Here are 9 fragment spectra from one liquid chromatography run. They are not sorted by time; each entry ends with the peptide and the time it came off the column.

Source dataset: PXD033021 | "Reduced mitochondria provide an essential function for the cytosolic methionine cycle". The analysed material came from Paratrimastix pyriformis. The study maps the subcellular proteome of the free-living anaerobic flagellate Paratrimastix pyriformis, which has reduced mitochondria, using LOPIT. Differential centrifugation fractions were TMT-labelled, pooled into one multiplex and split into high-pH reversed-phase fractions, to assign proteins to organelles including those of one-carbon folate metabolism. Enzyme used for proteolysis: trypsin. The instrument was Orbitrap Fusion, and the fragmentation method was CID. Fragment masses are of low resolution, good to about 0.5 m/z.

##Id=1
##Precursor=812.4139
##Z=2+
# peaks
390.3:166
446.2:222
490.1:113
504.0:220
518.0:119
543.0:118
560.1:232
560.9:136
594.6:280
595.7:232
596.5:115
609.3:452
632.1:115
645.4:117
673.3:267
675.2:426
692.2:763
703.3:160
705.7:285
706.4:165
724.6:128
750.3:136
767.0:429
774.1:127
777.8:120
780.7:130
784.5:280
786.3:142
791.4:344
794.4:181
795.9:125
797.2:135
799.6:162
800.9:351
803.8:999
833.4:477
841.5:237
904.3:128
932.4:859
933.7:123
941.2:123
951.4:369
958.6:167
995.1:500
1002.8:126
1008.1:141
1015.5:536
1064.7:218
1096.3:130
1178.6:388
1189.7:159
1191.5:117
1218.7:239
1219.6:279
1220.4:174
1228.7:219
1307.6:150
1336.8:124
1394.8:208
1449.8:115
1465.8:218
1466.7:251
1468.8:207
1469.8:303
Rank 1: [+229.1629]-SENIC[+57.0215]VPC[+57.0215]FLR
Est. probability: 99%
Labelled peaks: 446.2 b2 | 560.1 b3 | 673.3 b4 | 675.2 y5-NH3 | 692.2 y5 | 791.4 y6 | 803.8 prec-H2O(2+) | 833.4 b5 | 932.4 b6 | 951.4 y7 | 1178.6 y9 | 1307.6 y10 | 1449.8 b10
RT: 110.0 min

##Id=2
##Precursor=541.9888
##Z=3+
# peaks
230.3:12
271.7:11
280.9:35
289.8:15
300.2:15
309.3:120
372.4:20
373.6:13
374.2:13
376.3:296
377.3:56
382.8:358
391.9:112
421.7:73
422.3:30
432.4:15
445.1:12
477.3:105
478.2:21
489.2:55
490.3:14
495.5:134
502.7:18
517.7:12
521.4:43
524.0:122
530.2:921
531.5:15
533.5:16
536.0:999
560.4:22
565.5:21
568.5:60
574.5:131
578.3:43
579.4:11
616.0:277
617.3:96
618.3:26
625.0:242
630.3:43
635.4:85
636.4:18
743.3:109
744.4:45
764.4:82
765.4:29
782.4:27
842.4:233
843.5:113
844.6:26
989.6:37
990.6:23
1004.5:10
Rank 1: [+229.1629]-WVDLVFGTTK[+229.1629]
Est. probability: 99%
Labelled peaks: 376.3 y1 | 377.3 y1+i | 382.8 y5-H2O(2+) | 391.9 y5(2+) | 421.7 b5(2+) | 477.3 y2 | 478.2 y2+i | 495.5 b6(2+) | 524.0 b7(2+) | 536.0 prec-H2O(3+) | 565.5 b8-H2O(2+) | 574.5 b8(2+) | 578.3 y3 | 579.4 y3+i | 616.0 b9-H2O(2+) | 625.0 b9(2+) | 630.3 b3 | 635.4 y4 | 636.4 y4+i | 743.3 b4 | 744.4 b4+i | 764.4 y5-H2O | 782.4 y5 | 842.4 b5 | 843.5 b5+i | 989.6 b6 | 990.6 b6+i
RT: 141.3 min

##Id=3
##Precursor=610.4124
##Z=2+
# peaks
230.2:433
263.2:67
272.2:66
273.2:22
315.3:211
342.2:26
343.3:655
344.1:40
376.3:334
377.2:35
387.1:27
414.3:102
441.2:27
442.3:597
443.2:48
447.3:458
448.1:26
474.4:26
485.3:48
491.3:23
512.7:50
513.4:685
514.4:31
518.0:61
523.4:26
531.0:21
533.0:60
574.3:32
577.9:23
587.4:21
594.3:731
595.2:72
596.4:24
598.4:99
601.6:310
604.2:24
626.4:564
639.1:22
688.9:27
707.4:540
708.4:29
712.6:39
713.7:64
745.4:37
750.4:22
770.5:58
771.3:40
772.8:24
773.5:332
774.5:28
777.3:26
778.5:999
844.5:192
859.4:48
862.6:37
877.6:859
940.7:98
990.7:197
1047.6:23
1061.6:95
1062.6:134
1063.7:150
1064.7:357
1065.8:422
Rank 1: [+229.1629]-LVALFAK[+229.1629]
Est. probability: 99%
Labelled peaks: 315.3 a1 | 343.3 b1 | 376.3 y1 | 377.2 y1+i | 414.3 a2 | 442.3 b2 | 443.2 b2+i | 447.3 y2 | 448.1 y2+i | 485.3 a3 | 513.4 b3 | 514.4 b3+i | 594.3 y3 | 595.2 y3+i | 598.4 a4 | 601.6 prec-H2O(2+) | 626.4 b4 | 707.4 y4 | 708.4 y4+i | 773.5 b5 | 774.5 b5+i | 778.5 y5 | 844.5 b6 | 877.6 y6
RT: 122.1 min

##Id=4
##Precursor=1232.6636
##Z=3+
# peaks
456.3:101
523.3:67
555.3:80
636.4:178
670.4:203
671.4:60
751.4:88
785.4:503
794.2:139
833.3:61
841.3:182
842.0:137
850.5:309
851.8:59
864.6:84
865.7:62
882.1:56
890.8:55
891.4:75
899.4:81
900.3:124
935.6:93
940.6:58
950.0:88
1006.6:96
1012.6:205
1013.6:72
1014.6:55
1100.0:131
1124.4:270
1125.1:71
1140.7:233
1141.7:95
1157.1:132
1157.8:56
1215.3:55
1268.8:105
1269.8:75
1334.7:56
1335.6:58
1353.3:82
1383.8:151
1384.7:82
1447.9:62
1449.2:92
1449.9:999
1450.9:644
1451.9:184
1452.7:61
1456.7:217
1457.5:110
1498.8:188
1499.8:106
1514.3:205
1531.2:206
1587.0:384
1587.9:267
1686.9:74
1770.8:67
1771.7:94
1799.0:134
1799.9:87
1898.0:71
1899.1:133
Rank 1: [+229.1629]-LLVDDNLQQDDNSVVLVHPNTMAALDLFK[+229.1629]
Est. probability: 99%
Labelled peaks: 456.3 b2 | 523.3 y2 | 555.3 b3 | 636.4 y3 | 670.4 b4 | 671.4 b4+i | 751.4 y4 | 785.4 b5 | 794.2 y12(2+) | 850.5 b13(2+) | 864.6 y5 | 899.4 b6 | 900.3 y14(2+) or b14(2+) | 935.6 y6 | 1006.6 y7 | 1012.6 b7 | 1013.6 b7+i | 1100.0 y18(2+) | 1124.4 b18(2+) | 1140.7 b8 | 1141.7 b8+i | 1157.1 y19(2+) | 1268.8 b9 | 1269.8 b9+i | 1334.7 y10-H2O | 1335.6 y10-NH3 | 1383.8 b10 | 1384.7 b10+i | 1449.9 y11 | 1450.9 y11+i | 1456.7 y24(2+) | 1498.8 b11 | 1499.8 b11+i | 1531.2 b26(2+) | 1587.0 y12 | 1587.9 y12+i | 1799.0 b14 or y14
RT: 157.6 min

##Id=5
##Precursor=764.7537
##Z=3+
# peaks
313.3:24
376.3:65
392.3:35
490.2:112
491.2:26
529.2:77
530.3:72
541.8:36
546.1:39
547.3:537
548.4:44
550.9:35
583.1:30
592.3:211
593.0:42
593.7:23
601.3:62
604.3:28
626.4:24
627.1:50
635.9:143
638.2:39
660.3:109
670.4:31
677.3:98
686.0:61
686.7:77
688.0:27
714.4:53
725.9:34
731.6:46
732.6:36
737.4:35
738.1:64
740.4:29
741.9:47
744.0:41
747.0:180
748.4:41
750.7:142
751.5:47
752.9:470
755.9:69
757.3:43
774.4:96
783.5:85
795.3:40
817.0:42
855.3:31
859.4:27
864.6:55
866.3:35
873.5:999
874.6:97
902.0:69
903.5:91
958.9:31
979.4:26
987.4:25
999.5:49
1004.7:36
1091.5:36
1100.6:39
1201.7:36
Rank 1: [+229.1629]-VAQAALSETTSTENIGNK[+229.1629]
Est. probability: 99%
Labelled peaks: 376.3 y1 | 490.2 y2 | 491.2 y2+i | 547.3 y3 | 548.4 y3+i | 550.9 b9(2+) | 592.3 b10-H2O(2+) | 601.3 b10(2+) | 635.9 b11-H2O(2+) | 660.3 y4 | 670.4 b5 | 774.4 y5 | 783.5 b6 | 817.0 b14(2+) | 873.5 b15(2+) | 902.0 b16(2+) | 903.5 y6 | 999.5 b8 | 1091.5 y8 | 1100.6 b9 | 1201.7 b10
RT: 90.9 min

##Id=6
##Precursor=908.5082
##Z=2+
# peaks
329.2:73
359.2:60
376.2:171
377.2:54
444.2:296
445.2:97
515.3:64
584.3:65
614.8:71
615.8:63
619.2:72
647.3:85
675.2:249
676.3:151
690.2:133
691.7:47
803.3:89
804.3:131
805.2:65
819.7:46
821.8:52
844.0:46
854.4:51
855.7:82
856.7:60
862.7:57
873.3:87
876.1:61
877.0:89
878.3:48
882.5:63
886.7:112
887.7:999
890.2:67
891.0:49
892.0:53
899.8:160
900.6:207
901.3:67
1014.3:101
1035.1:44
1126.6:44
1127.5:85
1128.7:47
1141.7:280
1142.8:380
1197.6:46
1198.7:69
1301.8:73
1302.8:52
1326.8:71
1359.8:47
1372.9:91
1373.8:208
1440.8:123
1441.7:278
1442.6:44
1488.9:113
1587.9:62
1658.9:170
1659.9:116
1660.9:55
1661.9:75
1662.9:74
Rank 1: [+229.1629]-VDAC[+57.0215]PGAIIAQDK[+229.1629]
Est. probability: 99%
Labelled peaks: 329.2 b1 | 359.2 y1-NH3 | 376.2 y1 | 377.2 y1+i | 444.2 b2 | 445.2 b2+i | 515.3 b3 | 619.2 y3 | 647.3 a4 | 675.2 b4 | 690.2 y4 | 803.3 y5 | 882.5 b7-H2O | 900.6 b7 | 1126.6 b9 | 1141.7 y9 | 1197.6 b10 | 1301.8 y10 | 1302.8 y10+i | 1372.9 y11 | 1440.8 b12
RT: 95.3 min

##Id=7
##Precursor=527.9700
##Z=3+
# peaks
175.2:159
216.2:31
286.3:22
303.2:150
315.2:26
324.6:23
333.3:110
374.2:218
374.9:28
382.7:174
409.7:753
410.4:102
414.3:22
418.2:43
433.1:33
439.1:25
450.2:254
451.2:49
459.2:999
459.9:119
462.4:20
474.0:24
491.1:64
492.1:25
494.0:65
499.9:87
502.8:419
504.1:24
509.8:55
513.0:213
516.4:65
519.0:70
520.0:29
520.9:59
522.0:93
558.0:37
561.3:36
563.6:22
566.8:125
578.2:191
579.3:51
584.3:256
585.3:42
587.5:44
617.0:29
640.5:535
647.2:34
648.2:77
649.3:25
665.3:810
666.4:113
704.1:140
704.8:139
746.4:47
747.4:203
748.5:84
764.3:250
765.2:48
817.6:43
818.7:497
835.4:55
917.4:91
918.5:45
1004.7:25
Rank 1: [+229.1629]-IAVAYAVSQFQR
Est. probability: 99%
Labelled peaks: 175.2 y1 | 303.2 y2 | 315.2 a1 | 333.3 y5(2+) | 382.7 y6(2+) | 409.7 b6(2+) | 414.3 b2 | 418.2 y7(2+) | 433.1 y3-NH3 | 450.2 y3 | 451.2 y3+i | 459.2 b7(2+) | 499.9 y8(2+) | 502.8 b8(2+) | 522.0 prec-H2O(3+) | 561.3 y4-NH3 | 566.8 b9(2+) | 578.2 y4 | 579.3 y4+i | 584.3 b4 | 585.3 b4+i | 640.5 b10(2+) | 647.2 y5-H2O | 648.2 y5-NH3 | 649.3 y5-NH3+i | 665.3 y5 | 666.4 y5+i | 704.8 b11(2+) | 747.4 b5 | 748.5 b5+i | 764.3 y6 | 765.2 y6+i | 818.7 b6 | 835.4 y7 | 917.4 b7 | 918.5 b7+i | 1004.7 b8
RT: 111.5 min

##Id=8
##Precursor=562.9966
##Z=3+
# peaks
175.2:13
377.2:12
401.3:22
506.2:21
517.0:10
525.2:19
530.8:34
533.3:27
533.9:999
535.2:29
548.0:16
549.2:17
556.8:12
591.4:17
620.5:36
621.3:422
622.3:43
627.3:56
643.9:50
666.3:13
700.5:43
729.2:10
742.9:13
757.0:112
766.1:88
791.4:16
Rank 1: [+229.1629]-FEDLGLRPEILR
Est. probability: 99%
Labelled peaks: 377.2 b1 | 401.3 y3 | 506.2 b2 | 530.8 b7(2+) | 533.9 y9(2+) | 621.3 b3 | 622.3 b3+i | 627.3 y5 | 643.9 b9(2+) | 700.5 b10(2+) | 757.0 b11(2+) | 791.4 b5
RT: 111.8 min

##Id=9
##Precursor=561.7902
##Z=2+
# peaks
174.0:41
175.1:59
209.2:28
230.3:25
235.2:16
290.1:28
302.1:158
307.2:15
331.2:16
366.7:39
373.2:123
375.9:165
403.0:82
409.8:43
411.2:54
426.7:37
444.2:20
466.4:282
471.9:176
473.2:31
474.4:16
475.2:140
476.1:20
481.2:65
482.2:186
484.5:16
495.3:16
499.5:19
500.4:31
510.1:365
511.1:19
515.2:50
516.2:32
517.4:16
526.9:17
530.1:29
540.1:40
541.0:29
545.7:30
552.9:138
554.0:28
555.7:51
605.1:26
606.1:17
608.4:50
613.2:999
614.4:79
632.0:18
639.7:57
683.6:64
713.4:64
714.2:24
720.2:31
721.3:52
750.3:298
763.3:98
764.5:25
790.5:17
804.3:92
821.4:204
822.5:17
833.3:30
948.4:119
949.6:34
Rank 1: [+42.0106]-MQAHPLLDR
Est. probability: 99%
Labelled peaks: 174.0 b1 | 175.1 y1 | 290.1 y2 | 302.1 b2 | 373.2 b3 | 375.9 y6(2+) | 403.0 y3 | 411.2 y7(2+) | 475.2 y8(2+) | 482.2 a4 | 510.1 b4 | 511.1 b4+i | 552.9 prec-H2O(2+) | 613.2 y5 | 614.4 y5+i | 720.2 b6 | 750.3 y6 | 804.3 y7-NH3 | 821.4 y7 | 822.5 y7+i | 833.3 b7 | 948.4 b8
RT: 68.0 min